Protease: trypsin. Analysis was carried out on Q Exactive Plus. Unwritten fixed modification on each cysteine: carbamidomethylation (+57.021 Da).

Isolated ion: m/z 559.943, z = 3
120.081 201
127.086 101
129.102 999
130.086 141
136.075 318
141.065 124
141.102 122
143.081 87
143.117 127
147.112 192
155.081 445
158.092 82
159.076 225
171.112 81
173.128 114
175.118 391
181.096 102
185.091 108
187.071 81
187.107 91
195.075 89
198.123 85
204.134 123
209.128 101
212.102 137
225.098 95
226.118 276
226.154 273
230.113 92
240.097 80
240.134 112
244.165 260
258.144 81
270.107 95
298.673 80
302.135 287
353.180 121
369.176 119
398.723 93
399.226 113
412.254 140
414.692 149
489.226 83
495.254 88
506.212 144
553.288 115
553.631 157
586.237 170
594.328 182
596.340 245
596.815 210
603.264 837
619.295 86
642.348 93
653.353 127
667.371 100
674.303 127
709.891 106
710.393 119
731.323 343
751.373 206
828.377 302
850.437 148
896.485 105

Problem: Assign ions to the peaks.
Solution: y_3²⁺ (225.098), y_4 (506.212), y_5 (603.264), y_5²⁺ (302.135), y_6 (674.303), y_7 (731.323), y_8 (828.377), y_8²⁺ (414.692), b_2 (143.081), b_8 (751.373), b_9 (850.437), y_5-NH3 (586.237), b_3-NH3 (240.097), internal-PGA (226.118), internal-PGD (270.107), internal-PGDV (369.176), internal-PKPGD (495.254)

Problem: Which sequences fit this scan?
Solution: AANPKPGDVPGAPGCRN
Confidence: 99%

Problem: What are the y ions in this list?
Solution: y3, y4, y5, y6, y7 and y8.

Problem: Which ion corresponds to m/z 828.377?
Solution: mz=828.377; ion=y_8; description=the last 8 residues (PGAPGCRN), charge 1+

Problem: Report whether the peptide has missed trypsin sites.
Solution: The chain stayed uncut after R16, which makes 1.

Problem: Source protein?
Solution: Uncharacterized protein (PHATRDRAFT_54979, B7G965), residues 113 to 129.